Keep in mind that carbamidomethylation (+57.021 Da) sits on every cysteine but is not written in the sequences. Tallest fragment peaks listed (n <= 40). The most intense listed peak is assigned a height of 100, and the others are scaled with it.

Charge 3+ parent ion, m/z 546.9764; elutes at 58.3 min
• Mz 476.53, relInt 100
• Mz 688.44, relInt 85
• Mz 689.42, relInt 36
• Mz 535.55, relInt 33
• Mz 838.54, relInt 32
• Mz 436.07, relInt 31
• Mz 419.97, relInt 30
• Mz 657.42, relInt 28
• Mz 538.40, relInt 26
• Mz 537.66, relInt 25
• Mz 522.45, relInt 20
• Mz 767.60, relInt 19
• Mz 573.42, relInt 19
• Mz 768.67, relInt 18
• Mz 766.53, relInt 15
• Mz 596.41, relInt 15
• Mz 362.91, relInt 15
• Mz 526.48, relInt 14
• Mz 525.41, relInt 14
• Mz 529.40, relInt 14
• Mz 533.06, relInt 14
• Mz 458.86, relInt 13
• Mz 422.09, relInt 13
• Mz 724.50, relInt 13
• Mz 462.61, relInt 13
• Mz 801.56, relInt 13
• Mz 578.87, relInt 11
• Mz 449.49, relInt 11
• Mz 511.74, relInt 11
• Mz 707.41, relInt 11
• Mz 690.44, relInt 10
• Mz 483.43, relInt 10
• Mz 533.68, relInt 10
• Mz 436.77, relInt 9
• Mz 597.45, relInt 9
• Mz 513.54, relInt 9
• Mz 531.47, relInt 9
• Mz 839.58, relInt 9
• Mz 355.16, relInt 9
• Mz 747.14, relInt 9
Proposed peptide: LLQQLQNLDSPELK
Reliability: confident
Elemental formula: C72H123N19O24
Calculated mass: 1637.8988 Da
Matched intensity: 50%
Bond coverage: 7 of 13
Source protein: Tuberin (Tsc2, Q61037)
Protein positions: 368-381
Taxon: Mus musculus
Precursor neutral mass: 1637.907 Da
Residues whose order the peaks leave open: L1-Q4, S10-L13
Explained peaks: 419.97 = b7++; 476.53 = b8++; 483.43 = b4; 522.45 = y9++; 573.42 = y5; 578.87 = y10++; 596.41 = b5; 688.44 = y6; 689.42 = y6 13C; 724.50 = b6; 747.14 = b13++; 801.56 = y7; 838.54 = b7; 839.58 = b7 13C

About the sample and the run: In terms of species, the sample is from Mus musculus. Sample conditions: run type: fraction series; material: brain; extract: whole proteome, in-gel tryptic digest; fraction: 3. The protein sample was treated with trypsin for digestion. Tandem mass spectra were obtained on LTQ Orbitrap by means of CID fragmentation. Fragment masses are of low resolution, good to about 0.5 m/z.